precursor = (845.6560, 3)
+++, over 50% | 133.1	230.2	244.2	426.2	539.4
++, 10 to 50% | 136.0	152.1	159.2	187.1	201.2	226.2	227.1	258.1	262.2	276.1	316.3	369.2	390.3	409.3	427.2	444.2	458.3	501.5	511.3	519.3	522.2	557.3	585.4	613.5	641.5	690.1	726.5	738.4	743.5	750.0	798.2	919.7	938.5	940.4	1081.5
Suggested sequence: unassigned
Measured neutral mass: 2533.946 Da

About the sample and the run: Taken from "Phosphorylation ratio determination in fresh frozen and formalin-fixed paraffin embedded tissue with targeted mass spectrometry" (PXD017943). The biological source of the sample is Homo sapiens. Sample conditions: material: fresh frozen brain tissue; clinical group: glioblastoma multiforme. The spectra were recorded on Orbitrap Fusion Lumos. The fragment scans are low resolution (about ±0.5 m/z).